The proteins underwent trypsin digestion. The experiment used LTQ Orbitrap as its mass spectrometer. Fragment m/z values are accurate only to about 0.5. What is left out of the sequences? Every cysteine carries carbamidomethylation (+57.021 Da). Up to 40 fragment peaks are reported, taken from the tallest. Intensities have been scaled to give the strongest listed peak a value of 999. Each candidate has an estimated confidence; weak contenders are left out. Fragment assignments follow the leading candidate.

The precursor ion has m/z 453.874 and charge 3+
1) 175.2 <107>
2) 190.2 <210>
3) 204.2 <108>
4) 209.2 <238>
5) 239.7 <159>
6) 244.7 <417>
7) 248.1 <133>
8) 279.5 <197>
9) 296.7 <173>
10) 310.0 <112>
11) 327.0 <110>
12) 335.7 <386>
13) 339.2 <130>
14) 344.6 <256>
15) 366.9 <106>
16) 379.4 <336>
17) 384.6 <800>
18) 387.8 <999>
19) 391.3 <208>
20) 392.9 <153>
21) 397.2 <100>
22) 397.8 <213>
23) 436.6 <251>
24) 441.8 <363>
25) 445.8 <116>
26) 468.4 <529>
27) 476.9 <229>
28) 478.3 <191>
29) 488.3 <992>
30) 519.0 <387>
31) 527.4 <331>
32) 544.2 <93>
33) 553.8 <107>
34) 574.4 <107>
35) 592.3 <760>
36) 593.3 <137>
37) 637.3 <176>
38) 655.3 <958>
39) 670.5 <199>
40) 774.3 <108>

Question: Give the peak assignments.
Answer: y1 (175.2), y3 (391.3), y4 (488.3), y4^2 (244.7), y5 (655.3), y6^2 (384.6), y7^2 (441.8), b2 (209.2), b3 (310.0), b4^2 (204.2), b5 (478.3), b5^2 (239.7), b6 (592.3), b6^2 (296.7), y6-H3PO4^2 (335.7), y7-H3PO4^2 (392.9), y10-H3PO4^2 (527.4), b8-H3PO4^2 (387.8), b11-H3PO4^2 (544.2), b9-H3PO4^2 or b8^2 (436.6)

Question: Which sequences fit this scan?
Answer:
  HATPANLS(+79.97)PSER [0.99]